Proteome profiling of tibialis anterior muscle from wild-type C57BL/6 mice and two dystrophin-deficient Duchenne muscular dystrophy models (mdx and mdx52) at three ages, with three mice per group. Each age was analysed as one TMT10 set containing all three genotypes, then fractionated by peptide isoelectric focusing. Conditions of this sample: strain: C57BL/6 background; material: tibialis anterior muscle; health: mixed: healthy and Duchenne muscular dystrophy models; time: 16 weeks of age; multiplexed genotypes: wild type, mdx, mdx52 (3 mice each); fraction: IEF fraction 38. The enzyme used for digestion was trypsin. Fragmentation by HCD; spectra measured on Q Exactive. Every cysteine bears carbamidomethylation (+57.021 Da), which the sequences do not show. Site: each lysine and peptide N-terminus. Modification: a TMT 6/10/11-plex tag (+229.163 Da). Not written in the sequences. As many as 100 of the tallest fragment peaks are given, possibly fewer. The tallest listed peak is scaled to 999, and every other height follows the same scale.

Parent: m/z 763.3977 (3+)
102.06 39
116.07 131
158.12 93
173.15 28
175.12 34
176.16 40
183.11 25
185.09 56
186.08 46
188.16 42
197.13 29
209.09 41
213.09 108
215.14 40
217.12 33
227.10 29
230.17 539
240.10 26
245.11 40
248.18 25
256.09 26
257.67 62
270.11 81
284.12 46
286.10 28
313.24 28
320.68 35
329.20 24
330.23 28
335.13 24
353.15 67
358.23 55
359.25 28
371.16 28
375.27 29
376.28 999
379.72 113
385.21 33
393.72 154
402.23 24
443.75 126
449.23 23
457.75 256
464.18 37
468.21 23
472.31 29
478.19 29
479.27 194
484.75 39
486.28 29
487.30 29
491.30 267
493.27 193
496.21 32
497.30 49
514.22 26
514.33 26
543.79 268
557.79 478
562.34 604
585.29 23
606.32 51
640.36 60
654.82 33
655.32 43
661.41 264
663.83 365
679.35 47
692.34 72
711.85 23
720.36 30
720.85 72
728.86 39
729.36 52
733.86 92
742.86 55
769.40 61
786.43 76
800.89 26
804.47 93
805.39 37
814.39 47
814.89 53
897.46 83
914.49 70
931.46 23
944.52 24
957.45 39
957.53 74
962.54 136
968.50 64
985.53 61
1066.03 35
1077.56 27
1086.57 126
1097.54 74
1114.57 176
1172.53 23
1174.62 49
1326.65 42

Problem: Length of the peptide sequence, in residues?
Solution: Number of residues: 16.

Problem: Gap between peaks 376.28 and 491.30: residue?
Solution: That is a gap of 115.02, so it matches aspartate (D) (residue mass 115.03).

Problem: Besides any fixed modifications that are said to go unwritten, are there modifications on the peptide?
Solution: Yes. Present: methylation on E3 and methylation on E12.

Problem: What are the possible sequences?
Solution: QRE[Methyl]EQAEPDGTE[Methyl]VADK
ID confidence: 85%
Also possible: n/a

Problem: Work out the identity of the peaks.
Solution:
- imm E, 102.06
- PD-CO internal, 185.09
- EP-H2O internal, 209.09
- PD internal, 213.09
- TE[Methyl]-CO internal, 217.12
- EP internal, 227.10
- intact tag, 230.17
- TE[Methyl] internal, 245.11
- b_2++, 257.67
- PDG internal, 270.11
- b_3-NH3++, 320.68
- b_3++, 329.20
- a_1, 330.23
- b_1, 358.23
- y_1-NH3, 359.25
- PDGT internal, 371.16
- y_1, 376.28
- b_4-NH3++, 385.21
- b_4++, 393.72
- b_5-NH3++, 449.23
- b_5++, 457.75
- b_6-NH3++, 484.75
- y_2, 491.30
- b_6++, 493.27
- b_2-NH3, 497.30
- PDGTE[Methyl] internal, 514.22
- b_2, 514.33
- b_7++, 557.79
- y_3, 562.34
- b_8++, 606.32
- b_3-NH3, 640.36
- b_9-H2O++, 654.82
- b_9-NH3++, 655.32
- y_4, 661.41
- b_9++, 663.83
- b_10++, 692.34
- b_11-H2O++, 733.86
- b_11++, 742.86
- b_4-NH3, 769.40
- b_4, 786.43
- y_5, 804.47
- b_12-H2O++, 805.39
- b_12++, 814.39
- b_12++ iso1, 814.89
- b_5-NH3, 897.46
- b_5, 914.49
- y_7-H2O, 944.52
- a_6, 957.53
- y_7, 962.54
- b_6-NH3, 968.50
- b_6, 985.53
- y_8, 1077.56
- a_7, 1086.57
- b_7-NH3, 1097.54
- b_7, 1114.57
- y_9, 1174.62
- b_9, 1326.65

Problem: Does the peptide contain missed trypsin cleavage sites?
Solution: Yes, 1; the enzyme did not cut after R2.